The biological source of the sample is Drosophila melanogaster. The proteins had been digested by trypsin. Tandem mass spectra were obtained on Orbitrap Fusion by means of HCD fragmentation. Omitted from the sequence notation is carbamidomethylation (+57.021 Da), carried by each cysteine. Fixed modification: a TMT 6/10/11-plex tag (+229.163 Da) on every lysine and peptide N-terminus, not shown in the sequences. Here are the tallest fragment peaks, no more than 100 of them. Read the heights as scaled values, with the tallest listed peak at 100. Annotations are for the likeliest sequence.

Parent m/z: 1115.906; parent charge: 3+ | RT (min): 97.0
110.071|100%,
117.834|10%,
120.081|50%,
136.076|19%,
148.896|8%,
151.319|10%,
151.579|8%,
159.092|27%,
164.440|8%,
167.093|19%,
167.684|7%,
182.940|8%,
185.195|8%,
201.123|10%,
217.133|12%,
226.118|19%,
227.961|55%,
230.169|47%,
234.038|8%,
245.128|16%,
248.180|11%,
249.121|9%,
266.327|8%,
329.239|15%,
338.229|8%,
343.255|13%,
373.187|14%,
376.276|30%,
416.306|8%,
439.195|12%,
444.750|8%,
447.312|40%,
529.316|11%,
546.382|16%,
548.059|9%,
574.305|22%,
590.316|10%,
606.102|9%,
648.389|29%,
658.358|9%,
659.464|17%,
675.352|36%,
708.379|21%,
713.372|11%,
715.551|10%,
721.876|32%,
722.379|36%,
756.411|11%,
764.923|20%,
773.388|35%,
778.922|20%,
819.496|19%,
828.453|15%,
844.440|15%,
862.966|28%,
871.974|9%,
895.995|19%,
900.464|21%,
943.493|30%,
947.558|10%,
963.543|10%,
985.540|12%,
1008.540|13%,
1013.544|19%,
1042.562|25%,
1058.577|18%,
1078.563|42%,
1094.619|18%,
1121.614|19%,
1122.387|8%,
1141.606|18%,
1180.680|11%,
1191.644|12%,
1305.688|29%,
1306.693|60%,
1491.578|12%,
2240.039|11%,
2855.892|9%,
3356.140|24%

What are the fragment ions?
120.081 → imm(F)
136.076 → imm(Y)
226.118 → int(PAG)
230.169 → whole tag
373.187 → int(PFQ)
376.276 → y(1)
439.195 → int(FQY)
447.312 → y(2)
546.382 → y(3)
574.305 → b(3)
659.464 → y(4)
675.352 → b(4)
819.496 → y(5)
900.464 → b(7)
947.558 → y(6)
1013.544 → b(8)
1094.619 → y(7)
1141.606 → b(9)

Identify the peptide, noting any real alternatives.
TQDTPAGLQFENNAPFQYFQCLVAK [99%]

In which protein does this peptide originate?
Nuclear pore complex protein Nup58 (Nup58, Q9VDV3), residues 395 to 419.

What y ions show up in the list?
y1, y2, y3, y4, y5, y6 and y7.

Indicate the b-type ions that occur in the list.
b3, b4, b7, b8 and b9.